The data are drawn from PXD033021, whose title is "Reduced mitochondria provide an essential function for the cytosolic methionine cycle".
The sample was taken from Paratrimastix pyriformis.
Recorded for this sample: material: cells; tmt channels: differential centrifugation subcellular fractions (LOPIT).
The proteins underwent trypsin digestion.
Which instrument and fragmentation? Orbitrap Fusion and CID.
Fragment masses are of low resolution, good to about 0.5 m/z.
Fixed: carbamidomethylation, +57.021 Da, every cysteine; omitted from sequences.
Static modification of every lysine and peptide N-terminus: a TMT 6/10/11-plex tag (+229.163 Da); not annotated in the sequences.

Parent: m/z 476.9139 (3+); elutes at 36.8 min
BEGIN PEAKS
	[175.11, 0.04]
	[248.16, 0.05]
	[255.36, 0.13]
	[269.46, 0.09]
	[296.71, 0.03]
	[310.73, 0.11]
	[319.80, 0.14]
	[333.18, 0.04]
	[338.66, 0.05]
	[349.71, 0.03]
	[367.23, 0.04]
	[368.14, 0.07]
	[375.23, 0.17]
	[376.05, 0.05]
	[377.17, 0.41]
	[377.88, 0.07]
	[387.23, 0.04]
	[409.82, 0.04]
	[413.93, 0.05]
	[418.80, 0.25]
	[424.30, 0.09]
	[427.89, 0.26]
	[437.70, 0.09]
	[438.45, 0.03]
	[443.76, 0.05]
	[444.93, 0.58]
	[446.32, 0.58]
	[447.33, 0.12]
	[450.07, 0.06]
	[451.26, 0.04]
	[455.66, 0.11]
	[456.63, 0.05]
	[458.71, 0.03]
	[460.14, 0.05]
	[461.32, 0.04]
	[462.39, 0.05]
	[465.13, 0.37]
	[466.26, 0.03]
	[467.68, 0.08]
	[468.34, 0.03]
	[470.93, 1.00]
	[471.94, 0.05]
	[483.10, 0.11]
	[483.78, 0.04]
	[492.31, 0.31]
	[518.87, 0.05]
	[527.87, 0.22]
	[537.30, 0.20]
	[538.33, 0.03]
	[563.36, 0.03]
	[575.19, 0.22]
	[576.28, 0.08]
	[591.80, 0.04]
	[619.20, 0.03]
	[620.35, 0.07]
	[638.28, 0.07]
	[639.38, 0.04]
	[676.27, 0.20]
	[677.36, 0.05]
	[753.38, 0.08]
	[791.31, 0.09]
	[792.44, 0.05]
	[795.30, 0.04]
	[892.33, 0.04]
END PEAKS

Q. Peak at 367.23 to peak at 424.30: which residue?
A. The gap is 57.07, which matches glycine (G), residue mass 57.02.

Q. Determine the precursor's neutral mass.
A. The calculation (m/z − 1.00728) × 3 returns 1427.720 Da.

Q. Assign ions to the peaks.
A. 175.11 -> y1+ +R, 375.23 -> y3+ +AE, 446.32 -> y4+ +A, 575.19 -> y5+ +E, 676.27 -> y6+ +T, 338.66 -> y6++, 791.31 -> y7+ +D, 892.33 -> y8+ +T, 367.23 -> b1+ +H, 424.30 -> b2+ +G, 537.30 -> b3+ +L, 269.46 -> b3++, 638.28 -> b4+ +T, 319.80 -> b4++, 753.38 -> b5+ +D, 377.17 -> b5++, 427.89 -> b6++ +T, 492.31 -> b7++ +E, 527.87 -> b8++ +A, 563.36 -> b9++ +A, 437.70 -> y8-H2O++, 620.35 -> b4-H2O+, 418.80 -> b6-H2O++, 470.93 -> prec-H2O+++, 376.05 -> y3+ isotope, 447.33 -> y4+ isotope, 538.33 -> b3+ isotope, 576.28 -> y5+ isotope, 639.38 -> b4+ isotope, 677.36 -> y6+ isotope, 792.44 -> y7+ isotope

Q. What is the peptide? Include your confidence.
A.
  HGLTDTEAAER (high, 99%)

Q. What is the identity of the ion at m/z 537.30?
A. What appears at m/z 537.30 is b3+, namely the first 3 residues (HGL), charge 1+.

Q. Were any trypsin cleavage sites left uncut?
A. The peptide contains none.

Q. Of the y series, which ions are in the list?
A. y1, y3, y4, y5, y6, y7 and y8.